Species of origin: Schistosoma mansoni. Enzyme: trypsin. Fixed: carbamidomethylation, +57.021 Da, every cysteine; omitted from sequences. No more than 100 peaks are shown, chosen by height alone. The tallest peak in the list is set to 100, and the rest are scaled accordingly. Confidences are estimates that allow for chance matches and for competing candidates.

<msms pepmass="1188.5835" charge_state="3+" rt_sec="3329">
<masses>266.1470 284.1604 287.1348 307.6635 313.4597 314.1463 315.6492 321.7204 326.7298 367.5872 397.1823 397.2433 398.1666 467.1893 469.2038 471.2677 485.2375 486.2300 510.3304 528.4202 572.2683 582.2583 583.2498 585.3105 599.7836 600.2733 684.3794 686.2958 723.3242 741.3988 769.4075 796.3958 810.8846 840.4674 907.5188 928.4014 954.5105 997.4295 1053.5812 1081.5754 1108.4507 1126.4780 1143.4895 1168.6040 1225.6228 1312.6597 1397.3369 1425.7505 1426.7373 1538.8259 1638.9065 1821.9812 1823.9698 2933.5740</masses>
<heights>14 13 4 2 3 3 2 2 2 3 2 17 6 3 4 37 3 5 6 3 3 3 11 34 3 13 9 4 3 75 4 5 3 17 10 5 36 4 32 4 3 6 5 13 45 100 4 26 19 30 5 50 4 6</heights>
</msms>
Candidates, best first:
  QASQANPVDSSAENQSQPSVLISGDVNVGVNPAQR - firm, 99%
Molecular formula: C146H239N47O57
Calculated mass: 3562.7248 Da
Precursor mass error: +1.1 ppm
Matched intensity: 82%
Cleavages seen: 17 of 34
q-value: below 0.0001
Protein: Coatomer subunit beta (A0A3Q0KKR9)
Order not fixed by the main ion series: Q1-S3, Q4-A5, P7-V8, D9-Q17, P18-V20, P32-R35
Peaks accounted for: 284.1604 internal-PSV, 287.1348 b3, 314.1463 internal-QAN, 397.1823 b4-H2O, 397.2433 internal-PSVL, 398.1666 b4-NH3, 469.2038 b5-NH3, 471.2677 y4, 486.2300 b5, 510.3304 internal-PSVLI, 582.2583 b6-H2O, 583.2498 b6-NH3, 585.3105 y5, 600.2733 b6, 684.3794 y6, 741.3988 y7, 796.3958 b8, 840.4674 y8, 954.5105 y9, 1053.5812 y10, 1168.6040 y11, 1225.6228 y12, 1312.6597 y13, 1425.7505 y14, 1538.8259 y15, 1821.9812 y18